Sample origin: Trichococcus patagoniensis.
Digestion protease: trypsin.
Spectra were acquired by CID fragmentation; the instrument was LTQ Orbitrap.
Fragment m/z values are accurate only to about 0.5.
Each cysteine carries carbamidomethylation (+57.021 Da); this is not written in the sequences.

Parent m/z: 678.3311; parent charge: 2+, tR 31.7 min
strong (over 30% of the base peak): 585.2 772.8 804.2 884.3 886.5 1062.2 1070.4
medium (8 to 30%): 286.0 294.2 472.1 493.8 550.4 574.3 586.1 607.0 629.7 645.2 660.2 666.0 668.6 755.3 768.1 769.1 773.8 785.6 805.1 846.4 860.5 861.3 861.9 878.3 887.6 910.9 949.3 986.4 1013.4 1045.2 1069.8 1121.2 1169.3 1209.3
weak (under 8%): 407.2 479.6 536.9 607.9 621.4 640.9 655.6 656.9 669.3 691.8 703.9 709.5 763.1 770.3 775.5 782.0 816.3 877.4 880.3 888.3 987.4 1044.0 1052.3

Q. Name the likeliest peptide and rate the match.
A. DAVGEENYAIFK
Confidence: 99%

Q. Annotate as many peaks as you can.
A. 294.2 = y2 | 407.2 = y3 | 755.3 = y6 | 884.3 = y7 | 1013.4 = y8 | 1070.4 = y9 | 1169.3 = y10 | 585.2 = y10++ | 286.0 = b3 | 472.1 = b5 | 878.3 = b8 | 949.3 = b9 | 1062.2 = b10 | 1209.3 = b11 | 1052.3 = y9-H2O | 669.3 = precursor-H2O++